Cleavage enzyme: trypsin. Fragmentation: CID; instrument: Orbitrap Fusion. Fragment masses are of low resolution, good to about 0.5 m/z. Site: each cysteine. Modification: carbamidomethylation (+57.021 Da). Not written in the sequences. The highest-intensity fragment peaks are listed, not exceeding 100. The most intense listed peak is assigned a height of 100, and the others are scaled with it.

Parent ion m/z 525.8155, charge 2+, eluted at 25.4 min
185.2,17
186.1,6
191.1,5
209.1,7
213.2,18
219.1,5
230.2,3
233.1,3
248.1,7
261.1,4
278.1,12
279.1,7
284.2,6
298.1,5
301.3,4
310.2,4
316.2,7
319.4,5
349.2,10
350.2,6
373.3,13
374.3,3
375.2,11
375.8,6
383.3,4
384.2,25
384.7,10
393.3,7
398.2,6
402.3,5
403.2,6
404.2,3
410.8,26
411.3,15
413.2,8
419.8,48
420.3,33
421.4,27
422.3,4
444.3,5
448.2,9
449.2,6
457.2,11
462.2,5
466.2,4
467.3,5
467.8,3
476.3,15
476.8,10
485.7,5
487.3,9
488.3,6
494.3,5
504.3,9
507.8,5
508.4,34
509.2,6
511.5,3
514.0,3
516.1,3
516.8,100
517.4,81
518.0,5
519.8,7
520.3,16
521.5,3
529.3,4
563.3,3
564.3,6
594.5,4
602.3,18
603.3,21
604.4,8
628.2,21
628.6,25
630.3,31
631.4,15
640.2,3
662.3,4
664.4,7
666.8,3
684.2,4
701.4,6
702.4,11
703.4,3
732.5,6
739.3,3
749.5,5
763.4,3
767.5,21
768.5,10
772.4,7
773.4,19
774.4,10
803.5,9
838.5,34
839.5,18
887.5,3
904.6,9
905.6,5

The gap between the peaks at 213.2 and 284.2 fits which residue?
The difference is 71.0, which corresponds to alanine (A), residue mass 71.0.

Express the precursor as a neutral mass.
Multiplying (m/z − 1.00728) by 2 gives a neutral mass of 1049.616 Da.

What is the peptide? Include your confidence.
VLAHTPIATK
Posterior probability: 0.99

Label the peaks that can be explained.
{"248.1": "y2", "529.3": "y5", "630.3": "y6", "767.5": "y7", "384.2": "y7++", "838.5": "y8", "419.8": "y8++", "476.3": "y9++", "213.2": "b2", "284.2": "b3", "732.5": "b7", "803.5": "b8", "904.6": "b9", "230.2": "y2-H2O", "511.5": "y5-H2O", "749.5": "y7-H2O", "403.2": "b4-H2O", "504.3": "b5-H2O", "185.2": "a2", "393.3": "a4", "516.8": "precursor-H2O++", "631.4": "y6 iso1", "768.5": "y7 iso1", "839.5": "y8 iso1", "905.6": "b9 iso1"}

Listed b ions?
b2, b3, b7, b8 and b9.

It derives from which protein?
methylmalonate-semialdehyde dehydrogenase (CoA acylating) (AB1Y20_006034, A0AB34J4L3), residues 66 to 75.